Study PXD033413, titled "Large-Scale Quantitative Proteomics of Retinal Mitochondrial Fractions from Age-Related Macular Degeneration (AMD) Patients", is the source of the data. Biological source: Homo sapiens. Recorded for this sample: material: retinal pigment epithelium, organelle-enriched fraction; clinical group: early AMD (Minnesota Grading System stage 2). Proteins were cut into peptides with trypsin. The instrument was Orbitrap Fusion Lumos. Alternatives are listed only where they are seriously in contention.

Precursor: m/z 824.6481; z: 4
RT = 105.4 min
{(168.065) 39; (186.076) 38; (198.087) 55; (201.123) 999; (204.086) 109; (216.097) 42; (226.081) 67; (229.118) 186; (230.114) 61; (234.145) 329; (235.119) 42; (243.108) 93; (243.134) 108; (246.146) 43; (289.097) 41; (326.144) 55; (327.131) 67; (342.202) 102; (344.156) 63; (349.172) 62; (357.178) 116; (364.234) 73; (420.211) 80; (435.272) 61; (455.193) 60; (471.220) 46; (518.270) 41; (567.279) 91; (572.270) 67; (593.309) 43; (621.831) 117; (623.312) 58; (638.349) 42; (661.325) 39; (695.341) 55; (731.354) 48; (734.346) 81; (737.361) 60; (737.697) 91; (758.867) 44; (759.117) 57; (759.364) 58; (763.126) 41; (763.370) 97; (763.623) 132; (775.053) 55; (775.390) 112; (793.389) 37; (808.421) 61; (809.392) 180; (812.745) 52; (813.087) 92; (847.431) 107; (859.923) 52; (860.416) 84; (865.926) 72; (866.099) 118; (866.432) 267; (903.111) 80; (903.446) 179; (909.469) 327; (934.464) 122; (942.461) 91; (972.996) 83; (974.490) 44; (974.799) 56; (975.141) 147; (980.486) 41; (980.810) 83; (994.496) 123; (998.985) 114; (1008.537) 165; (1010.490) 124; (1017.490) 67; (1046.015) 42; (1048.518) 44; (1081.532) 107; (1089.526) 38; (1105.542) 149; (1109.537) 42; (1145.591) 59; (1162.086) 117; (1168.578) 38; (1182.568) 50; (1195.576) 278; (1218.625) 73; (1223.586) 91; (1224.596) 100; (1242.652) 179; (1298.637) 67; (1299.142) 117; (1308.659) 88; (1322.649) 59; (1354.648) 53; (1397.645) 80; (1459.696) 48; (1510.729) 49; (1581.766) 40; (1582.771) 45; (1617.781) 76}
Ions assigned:
234.145 y2+
349.172 y3+
420.211 y4+
567.279 y5+
695.341 y6+
808.421 y7+
909.469 y8+
1008.537 y9+
1145.591 y10+
1242.652 y11+
621.831 y11++
1459.696 y13+
1617.781 y15+
809.392 y15++
865.926 y16++
934.464 y17++
623.312 y17+++
998.985 y18++
1048.518 y19++
1105.542 y20++
737.361 y20+++
1162.086 y21++
775.053 y21+++
1218.625 y22++
812.745 y22+++
1298.637 y23++
866.099 y23+++
942.461 y25+++
980.486 y26+++
229.118 b2+
357.178 b3+
471.220 b4+
572.270 b5+
763.370 b20+++
1581.766 y28-H2O++
1182.568 b10-H2O+
201.123 a2+
198.087 int(NT-H2O)
216.097 int(NT)
230.114 int(TQ)
235.119 int(PH)
243.108 int(QN)
289.097 int(QC(cam))
326.144 int(QNT-H2O)
344.156 int(QNT)
737.697 y20+++ isotope
775.390 y21+++ isotope
866.432 y23+++ isotope
1299.142 y23++ isotope
Best candidate: DIQNTQC(cam)LLNVEHLSAGC(cam)PHVTLQFADSK (near certain)
Molecular formula: C140H223N41O47S2; Calculated monoisotopic mass: 3294.5761 Da; Mass error: -3.9 ppm; Cleavages seen: 24 of 28; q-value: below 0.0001; Protein: Staphylococcal nuclease domain-containing protein 1 (SND1, Q7KZF4); Position in protein: 820-848; Taxon: Homo sapiens; Neutral mass: 3294.563 Da; Stretches of unproven order: D1-I2, S15-A16, G17-C18, S28-K29
Probable second peptide in the scan: LEVINSFLTDASQGR, 2+, precursor 825.43. Ions: b2+ 243.134, b3+ 342.202, y5+ 518.270, y7+ 734.346, y8+ 847.431, y9+ 994.496, y10+ 1081.532, y11+ 1195.576, y12+ 1308.659